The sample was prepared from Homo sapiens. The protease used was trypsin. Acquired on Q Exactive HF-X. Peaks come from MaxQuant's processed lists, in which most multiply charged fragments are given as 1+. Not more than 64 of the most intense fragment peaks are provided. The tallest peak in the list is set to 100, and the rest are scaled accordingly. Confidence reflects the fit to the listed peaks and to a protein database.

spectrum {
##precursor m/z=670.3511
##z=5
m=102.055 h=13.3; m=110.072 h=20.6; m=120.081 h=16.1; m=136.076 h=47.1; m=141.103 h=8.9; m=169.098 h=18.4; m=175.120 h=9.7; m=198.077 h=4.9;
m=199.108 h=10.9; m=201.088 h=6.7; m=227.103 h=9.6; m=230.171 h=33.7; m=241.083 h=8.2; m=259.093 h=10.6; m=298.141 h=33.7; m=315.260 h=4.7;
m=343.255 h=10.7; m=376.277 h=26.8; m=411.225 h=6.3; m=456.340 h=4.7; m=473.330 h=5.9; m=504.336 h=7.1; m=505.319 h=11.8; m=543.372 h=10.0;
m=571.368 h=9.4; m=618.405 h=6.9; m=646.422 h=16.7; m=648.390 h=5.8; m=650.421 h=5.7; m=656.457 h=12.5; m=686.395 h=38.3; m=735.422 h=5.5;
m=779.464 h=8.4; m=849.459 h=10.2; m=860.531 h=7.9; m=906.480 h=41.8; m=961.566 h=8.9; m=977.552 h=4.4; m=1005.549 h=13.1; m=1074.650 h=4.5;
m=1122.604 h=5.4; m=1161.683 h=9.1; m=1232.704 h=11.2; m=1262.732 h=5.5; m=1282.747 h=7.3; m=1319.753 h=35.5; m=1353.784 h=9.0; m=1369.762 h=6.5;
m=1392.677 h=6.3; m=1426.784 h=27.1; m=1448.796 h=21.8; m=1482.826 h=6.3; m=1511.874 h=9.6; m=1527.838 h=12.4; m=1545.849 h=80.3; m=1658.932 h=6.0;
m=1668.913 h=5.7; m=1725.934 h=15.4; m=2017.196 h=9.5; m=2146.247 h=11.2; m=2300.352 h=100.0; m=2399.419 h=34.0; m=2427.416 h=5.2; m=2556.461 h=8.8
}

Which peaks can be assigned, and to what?
175.120,y(1)+ +R
646.422,y(3)+ +NK(tmt)
961.566,y(6)+ +TVD
1074.650,y(7)+ +L
1161.683,y(8)+ +S
1262.732,y(9)+ +T
1319.753,y(10)+ +G
1448.796,y(11)+ +E
1545.849,y(12)+ +P
1658.932,y(13)+ +L
343.255,b(1)+ +(tmt)-L
456.340,b(2)+ +I
571.368,b(3)+ +D
686.395,b(4)+ +D
849.459,b(5)+ +Y
906.480,b(6)+ +G
1005.549,b(7)+ +V
1392.677,b(10)+ +EEE
1527.838,y(12)-H2O+
315.260,a(1)+
543.372,a(3)+
977.552,a(7)+
141.103,internal PA-CO
169.098,internal PA
199.108,internal EP-CO
201.088,internal AE
227.103,internal EP
241.083,internal EE-H2O
259.093,internal EE
298.141,internal EPA
411.225,internal PAEL
102.055,E immonium
136.076,Y immonium
230.171,intact tag

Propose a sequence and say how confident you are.
1) (tmt)-LIDDYGVEEEPAELPEGTSLTVDNK(tmt)R (0.99)

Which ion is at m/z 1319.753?
Assignment for m/z 1319.753: y(10)+, i.e. the last 10 residues (GTSLTVDNKR), charge 1+.

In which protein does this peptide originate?
Transcriptional activator protein Pur-alpha (PURA, Q00577), residues 205 to 230.

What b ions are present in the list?
b1, b2, b3, b4, b5, b6, b7 and b10.

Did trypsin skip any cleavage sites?
1, located after K25.